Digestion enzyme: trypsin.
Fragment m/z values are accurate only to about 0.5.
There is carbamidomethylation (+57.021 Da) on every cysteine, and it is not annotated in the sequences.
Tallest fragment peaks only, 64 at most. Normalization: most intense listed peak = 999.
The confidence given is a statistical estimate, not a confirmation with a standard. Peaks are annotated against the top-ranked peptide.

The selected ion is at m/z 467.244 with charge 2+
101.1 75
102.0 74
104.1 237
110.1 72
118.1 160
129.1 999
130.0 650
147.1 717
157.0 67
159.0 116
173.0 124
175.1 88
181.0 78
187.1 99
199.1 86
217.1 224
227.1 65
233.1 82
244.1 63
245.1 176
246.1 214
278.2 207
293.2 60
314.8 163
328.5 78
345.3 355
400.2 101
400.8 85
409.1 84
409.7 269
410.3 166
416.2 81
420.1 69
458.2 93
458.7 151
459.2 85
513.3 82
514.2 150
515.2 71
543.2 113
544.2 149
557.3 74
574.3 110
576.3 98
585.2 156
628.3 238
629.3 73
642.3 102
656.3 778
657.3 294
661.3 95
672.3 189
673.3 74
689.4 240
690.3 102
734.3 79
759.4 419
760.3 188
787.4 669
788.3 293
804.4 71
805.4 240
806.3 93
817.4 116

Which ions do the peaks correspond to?
147.1 y1; 278.2 y2; 420.1 y4; 576.3 y5; 689.4 y6; 345.3 y6++; 409.7 y7++; 245.1 b2; 514.2 b4; 585.2 b5; 293.2 b5++; 656.3 b6; 787.4 b7; 129.1 y1-H2O; 227.1 b2-H2O; 217.1 a2; 557.3 a5; 458.2 prec-H2O++; 104.1 imm(M); 657.3 b6 isotope; 690.3 y6 isotope; 788.3 b7 isotope

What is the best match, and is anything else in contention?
{"DELRAAMK": "99%"}

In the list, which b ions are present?
b2, b4, b5, b6 and b7.

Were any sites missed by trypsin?
1 in total, after R4.

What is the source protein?
Annexin A1 (ANXA1, P04083), residues 121 to 128.

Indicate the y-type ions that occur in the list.
y1, y2, y4, y5, y6 and y7.